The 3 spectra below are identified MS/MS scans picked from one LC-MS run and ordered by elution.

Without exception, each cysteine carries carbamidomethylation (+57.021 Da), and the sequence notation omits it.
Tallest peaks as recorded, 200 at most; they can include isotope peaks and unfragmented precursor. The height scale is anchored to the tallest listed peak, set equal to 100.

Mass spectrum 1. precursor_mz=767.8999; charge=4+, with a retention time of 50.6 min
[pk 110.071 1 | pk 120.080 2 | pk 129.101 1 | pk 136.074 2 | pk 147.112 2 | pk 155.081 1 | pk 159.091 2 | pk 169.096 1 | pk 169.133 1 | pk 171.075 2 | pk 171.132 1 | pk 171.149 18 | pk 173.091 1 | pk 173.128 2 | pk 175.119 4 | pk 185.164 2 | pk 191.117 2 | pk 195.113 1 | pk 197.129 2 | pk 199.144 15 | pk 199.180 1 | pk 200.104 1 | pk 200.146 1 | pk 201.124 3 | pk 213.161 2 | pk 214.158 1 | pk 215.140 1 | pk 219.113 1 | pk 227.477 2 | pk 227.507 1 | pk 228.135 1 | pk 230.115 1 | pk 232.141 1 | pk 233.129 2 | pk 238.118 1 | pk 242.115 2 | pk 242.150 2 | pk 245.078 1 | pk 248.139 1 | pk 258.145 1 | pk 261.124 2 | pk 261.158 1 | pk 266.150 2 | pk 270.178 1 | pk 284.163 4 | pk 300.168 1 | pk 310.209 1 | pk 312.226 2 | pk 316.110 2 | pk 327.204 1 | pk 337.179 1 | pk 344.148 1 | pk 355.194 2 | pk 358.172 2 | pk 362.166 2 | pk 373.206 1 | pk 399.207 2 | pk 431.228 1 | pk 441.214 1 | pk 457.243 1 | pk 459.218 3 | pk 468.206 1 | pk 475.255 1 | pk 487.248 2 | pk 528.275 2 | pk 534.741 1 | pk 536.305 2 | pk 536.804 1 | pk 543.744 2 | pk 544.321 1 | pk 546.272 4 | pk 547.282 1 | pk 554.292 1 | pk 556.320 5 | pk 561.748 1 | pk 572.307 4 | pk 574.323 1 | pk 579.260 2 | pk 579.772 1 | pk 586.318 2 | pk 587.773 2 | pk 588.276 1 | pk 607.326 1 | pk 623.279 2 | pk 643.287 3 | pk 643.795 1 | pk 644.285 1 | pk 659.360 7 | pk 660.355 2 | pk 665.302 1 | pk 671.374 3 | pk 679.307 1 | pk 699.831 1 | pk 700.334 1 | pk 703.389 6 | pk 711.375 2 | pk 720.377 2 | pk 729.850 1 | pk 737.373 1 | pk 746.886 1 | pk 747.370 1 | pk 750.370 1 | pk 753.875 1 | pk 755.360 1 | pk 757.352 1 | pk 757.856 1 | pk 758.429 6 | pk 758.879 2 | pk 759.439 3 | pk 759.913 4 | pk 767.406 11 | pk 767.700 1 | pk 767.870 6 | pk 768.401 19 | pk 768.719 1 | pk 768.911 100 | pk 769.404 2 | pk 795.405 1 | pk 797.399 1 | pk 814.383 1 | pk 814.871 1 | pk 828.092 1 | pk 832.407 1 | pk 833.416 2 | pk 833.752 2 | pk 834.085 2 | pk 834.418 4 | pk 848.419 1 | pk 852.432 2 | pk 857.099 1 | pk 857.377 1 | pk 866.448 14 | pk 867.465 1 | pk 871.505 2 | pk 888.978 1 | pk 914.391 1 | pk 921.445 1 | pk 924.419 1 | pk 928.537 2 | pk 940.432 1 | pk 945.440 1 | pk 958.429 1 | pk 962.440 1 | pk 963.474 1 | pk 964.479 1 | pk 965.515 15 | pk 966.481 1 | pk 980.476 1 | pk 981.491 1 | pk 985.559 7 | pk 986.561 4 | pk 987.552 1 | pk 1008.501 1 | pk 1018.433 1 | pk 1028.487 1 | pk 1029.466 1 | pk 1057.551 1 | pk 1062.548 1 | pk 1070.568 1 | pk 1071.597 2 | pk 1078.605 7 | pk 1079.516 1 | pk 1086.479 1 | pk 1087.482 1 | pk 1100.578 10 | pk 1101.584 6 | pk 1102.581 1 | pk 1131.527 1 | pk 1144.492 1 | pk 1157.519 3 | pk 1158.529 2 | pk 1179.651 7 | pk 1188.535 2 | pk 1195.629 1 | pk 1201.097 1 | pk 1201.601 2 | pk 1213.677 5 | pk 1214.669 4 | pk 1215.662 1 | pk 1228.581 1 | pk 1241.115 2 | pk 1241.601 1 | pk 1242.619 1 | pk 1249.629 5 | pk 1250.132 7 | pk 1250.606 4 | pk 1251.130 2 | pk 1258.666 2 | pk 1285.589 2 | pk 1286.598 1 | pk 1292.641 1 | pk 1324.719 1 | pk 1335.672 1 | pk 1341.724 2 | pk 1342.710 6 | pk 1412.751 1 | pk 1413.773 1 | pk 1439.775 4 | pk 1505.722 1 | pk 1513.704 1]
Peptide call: VVLSTAPGTETHSFTQAQLDGGLVLFSHR [0.99]
Matched peaks:
  171.149 a2
  199.144 b2
  1100.578 y10
  659.360 y5
  985.559 y9
  1250.132 y23²⁺ M+1
  758.429 y6
  1101.584 y10 M+1
  1249.629 y23²⁺
  1213.677 y11
  175.119 y1
  546.272 y4
  986.561 y9 M+1
  1214.669 y11 M+1
  834.418 y23³⁺ M+3
  671.374 y12²⁺
  759.439 y6 M+1
  120.080 immonium F
  399.207 y3
  312.226 b3
  1201.601 y22²⁺ M+1
  623.279 int PGTETH
  1241.115 y23-NH3²⁺
  833.752 y23³⁺ M+1
  833.416 y23³⁺
  1341.724 y12
  871.505 y7
  928.537 y8
  528.275 y4-H2O
  834.085 y23³⁺ M+2
  1102.581 y10 M+2
  110.071 immonium H
  1201.097 y22²⁺
  228.135 int GGL
  1412.751 y13
  200.146 b2 M+1
  1215.662 y11 M+2
  857.099 y24³⁺
  327.204 int GGLV
  1324.719 y12-NH3
  1335.672 b26²⁺
  607.326 y11²⁺
  1057.551 y19²⁺
  373.206 int LSTA

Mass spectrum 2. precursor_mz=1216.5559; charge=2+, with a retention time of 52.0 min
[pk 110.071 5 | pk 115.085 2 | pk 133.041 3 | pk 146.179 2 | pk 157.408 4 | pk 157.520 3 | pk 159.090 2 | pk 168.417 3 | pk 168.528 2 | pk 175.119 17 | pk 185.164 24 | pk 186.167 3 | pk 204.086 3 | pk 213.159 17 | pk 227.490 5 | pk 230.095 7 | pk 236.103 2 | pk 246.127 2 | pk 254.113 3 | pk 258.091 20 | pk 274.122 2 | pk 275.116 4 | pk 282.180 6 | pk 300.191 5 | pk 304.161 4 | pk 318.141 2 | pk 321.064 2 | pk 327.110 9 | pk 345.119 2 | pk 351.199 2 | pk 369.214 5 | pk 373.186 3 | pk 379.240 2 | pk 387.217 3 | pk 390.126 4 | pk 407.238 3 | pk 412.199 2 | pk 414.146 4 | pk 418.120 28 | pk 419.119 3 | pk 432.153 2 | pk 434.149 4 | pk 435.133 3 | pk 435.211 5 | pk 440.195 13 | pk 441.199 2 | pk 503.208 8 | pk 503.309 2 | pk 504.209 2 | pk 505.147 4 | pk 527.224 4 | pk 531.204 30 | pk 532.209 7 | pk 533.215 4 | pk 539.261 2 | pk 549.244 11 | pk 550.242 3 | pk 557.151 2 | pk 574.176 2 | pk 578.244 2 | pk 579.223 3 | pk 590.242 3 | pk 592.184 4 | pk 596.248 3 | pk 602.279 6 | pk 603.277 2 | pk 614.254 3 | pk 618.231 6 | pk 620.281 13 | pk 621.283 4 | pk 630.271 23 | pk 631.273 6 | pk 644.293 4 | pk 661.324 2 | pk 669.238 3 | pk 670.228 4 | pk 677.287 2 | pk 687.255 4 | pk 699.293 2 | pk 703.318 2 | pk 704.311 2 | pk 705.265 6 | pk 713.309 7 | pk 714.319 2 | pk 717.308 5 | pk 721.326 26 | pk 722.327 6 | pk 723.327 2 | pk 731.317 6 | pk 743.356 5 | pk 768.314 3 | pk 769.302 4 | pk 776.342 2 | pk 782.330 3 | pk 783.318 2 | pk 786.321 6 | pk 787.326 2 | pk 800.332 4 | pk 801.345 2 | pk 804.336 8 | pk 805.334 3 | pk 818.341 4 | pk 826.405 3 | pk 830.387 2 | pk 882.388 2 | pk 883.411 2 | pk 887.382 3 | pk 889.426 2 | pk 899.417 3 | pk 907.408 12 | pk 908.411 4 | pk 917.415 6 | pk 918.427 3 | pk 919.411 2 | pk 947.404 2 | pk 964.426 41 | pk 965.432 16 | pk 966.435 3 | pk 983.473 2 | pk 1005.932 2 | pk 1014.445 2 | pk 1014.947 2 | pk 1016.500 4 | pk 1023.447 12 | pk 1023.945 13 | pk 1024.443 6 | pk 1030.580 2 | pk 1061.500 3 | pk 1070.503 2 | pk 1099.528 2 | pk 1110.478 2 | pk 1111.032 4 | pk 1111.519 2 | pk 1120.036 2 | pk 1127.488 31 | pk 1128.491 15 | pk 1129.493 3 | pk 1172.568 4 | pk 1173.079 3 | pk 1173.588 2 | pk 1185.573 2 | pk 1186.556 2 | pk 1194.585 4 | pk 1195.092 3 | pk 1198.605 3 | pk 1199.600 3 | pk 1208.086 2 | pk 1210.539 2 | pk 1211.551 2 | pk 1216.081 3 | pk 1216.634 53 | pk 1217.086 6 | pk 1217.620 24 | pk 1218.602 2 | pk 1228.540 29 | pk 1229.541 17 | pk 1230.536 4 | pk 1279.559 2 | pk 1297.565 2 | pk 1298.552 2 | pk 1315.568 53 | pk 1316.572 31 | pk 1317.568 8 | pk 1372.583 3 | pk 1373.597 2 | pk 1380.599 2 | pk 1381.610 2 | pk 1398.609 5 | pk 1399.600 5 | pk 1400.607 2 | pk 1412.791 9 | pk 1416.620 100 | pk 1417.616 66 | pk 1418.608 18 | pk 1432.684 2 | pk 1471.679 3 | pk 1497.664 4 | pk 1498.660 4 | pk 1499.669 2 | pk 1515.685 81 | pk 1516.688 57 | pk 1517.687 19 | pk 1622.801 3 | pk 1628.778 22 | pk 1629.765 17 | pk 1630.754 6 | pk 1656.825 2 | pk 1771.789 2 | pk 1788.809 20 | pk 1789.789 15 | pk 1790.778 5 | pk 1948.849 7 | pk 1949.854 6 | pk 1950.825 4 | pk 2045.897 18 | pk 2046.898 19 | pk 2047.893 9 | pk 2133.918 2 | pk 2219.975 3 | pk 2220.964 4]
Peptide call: LVSSPCCIVTSTYGWTANMER [0.99]
Matched peaks:
  1416.620 y12
  1515.685 y13
  1417.616 y12 M+1
  1516.688 y13 M+1
  1315.568 y11
  964.426 y8
  1127.488 y9
  1316.572 y11 M+1
  531.204 int PCCI
  1228.540 y10
  418.120 int PCC
  721.326 y6
  185.164 a2
  630.271 int PCCIV
  1628.778 y14
  258.091 int PC
  1788.809 y15
  2046.898 y17 M+1
  1517.687 y13 M+2
  2045.897 y17
  1418.608 y12 M+2
  1229.541 y10 M+1
  213.159 b2
  175.119 y1
  965.432 y8 M+1
  1128.491 y9 M+1
  620.281 y5
  1023.945 y17²⁺ M+1
  907.408 y7
  1023.447 y17²⁺
  549.244 y4
  2047.893 y17 M+2
  1317.568 y11 M+2
  804.336 b7
  230.095 int PC-CO
  1948.849 y16
  532.209 int PCCI M+1
  722.327 y6 M+1
  1949.854 y16 M+1
  282.180 b3-H2O
  1024.443 y17²⁺ M+2
  602.279 y5-H2O
  917.415 b8
  731.317 int PCCIVT
  786.321 b7-H2O
  631.273 int PCCIV M+1
  300.191 b3
  369.214 b4-H2O
  1398.609 y12-H2O
  1016.500 b9
  908.411 y7 M+1
  304.161 y2
  1230.536 y10 M+2
  1497.664 y13-H2O
  621.283 y5 M+1
  533.215 int PCCI M+2
  1498.660 y13-H2O M+1
  2220.964 y19 M+1
  434.149 int CCI
  2219.975 y19
  805.334 b7 M+1
  899.417 b8-H2O
  419.119 int PCC M+1
  966.435 y8 M+2
  1129.493 y9 M+2
  186.167 a2 M+1
  387.217 b4
  1298.552 y11-NH3
  159.090 immonium W
  889.426 a8
  723.327 y6 M+2
  1110.478 y19²⁺
  776.342 a7
  947.404 y8-NH3
  274.122 int CI
  432.153 int SSPC
  603.277 y5-H2O M+1
  1210.539 y10-H2O
  1499.669 y13-H2O M+2
  1014.947 y17-H2O²⁺ M+1
  703.318 y6-H2O
  1186.556 b11-H2O
  1297.565 y11-H2O
  1014.445 y17-H2O²⁺
  1211.551 y10-H2O M+1
  787.326 b7-H2O M+1
  1771.789 y15-NH3
  1099.528 b10-H2O
  246.127 int CI-CO
  704.311 y6-NH3

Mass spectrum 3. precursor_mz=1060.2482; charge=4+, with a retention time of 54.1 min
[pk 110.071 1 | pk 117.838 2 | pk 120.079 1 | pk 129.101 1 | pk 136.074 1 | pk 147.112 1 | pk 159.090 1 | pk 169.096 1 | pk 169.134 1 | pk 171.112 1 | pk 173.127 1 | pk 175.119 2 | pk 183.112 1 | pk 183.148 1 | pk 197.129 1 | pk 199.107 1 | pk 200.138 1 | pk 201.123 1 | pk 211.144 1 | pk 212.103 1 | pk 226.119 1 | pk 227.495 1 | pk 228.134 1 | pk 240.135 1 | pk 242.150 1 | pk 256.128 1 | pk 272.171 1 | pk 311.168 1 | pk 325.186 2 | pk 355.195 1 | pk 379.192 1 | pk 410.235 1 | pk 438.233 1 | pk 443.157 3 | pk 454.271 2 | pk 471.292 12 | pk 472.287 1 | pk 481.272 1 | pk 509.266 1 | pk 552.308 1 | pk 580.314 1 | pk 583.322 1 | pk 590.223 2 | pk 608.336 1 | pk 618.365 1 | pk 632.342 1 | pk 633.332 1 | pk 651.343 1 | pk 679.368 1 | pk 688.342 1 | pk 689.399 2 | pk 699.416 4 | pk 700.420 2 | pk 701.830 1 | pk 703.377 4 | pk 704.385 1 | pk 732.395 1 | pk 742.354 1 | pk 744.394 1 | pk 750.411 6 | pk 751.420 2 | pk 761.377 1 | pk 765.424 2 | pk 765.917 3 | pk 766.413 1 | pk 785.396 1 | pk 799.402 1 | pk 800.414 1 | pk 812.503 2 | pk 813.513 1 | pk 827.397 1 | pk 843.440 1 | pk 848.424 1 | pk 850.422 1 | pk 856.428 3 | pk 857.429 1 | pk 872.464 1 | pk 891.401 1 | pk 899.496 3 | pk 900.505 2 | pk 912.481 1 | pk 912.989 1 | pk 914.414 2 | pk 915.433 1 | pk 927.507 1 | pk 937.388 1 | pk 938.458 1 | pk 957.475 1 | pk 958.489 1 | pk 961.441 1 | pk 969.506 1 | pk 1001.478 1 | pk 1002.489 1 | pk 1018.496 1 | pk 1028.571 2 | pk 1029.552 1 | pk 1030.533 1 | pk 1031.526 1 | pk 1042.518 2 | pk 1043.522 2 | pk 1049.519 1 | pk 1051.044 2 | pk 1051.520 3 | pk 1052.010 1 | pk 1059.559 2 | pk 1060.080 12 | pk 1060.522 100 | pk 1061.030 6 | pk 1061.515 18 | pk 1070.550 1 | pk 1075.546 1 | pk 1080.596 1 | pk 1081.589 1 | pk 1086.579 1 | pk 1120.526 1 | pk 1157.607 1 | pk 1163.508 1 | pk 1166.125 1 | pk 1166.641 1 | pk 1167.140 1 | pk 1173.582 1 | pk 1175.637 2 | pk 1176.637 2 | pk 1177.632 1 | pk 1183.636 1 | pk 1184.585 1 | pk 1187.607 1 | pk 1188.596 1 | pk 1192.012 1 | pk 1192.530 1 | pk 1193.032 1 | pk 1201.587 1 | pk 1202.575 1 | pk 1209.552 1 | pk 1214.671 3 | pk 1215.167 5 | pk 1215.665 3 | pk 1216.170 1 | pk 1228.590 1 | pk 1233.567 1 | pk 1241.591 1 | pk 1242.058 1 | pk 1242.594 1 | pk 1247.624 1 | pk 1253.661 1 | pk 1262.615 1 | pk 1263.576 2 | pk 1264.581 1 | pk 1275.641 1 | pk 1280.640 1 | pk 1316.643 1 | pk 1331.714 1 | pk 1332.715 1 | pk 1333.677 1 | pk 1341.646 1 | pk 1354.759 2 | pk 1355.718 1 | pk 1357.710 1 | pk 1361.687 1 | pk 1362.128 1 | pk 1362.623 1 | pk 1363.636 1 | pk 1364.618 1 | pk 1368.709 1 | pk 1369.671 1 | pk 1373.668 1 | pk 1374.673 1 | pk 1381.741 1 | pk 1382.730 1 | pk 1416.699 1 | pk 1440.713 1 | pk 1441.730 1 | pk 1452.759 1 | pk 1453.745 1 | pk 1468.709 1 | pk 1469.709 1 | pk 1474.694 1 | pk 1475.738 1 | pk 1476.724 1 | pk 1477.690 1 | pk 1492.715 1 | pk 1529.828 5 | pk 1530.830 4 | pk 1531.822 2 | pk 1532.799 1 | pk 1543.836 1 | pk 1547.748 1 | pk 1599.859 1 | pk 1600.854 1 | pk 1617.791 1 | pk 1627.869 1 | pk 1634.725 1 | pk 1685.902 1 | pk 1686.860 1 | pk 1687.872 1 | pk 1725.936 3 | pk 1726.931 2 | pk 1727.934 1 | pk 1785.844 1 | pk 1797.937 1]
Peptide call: ISEGTAQTYSHLNIAGLVGSIDNDFCGTDMTIGTDSALHR [0.90]
Matched peaks:
  856.428 y8
  175.119 y1
  110.071 immonium H
  1201.587 y11
  969.506 y9
  1070.550 y10
  1474.694 y14
  1362.623 y26²⁺ M+1
  120.079 immonium F
  1316.643 y12
  857.429 y8 M+1
  1192.012 y22²⁺
  583.322 y5
  201.123 b2
  1184.585 y11-NH3
  136.074 immonium Y
  1634.725 y15
  173.127 a2
  799.402 y7
  701.830 b13²⁺
  891.401 y16²⁺
  1163.508 y21²⁺
  1362.128 y26²⁺
  183.112 b2-H2O

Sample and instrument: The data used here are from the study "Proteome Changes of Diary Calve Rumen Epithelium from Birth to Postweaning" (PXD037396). Species of origin: Bos taurus. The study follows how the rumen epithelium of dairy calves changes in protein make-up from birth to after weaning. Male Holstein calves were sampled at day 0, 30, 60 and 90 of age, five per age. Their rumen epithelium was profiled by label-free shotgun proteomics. The sample: strain: Holstein; material: rumen epithelium. Protease for the digest: trypsin. Peptides were fragmented with HCD and the spectra were recorded on Q Exactive HF.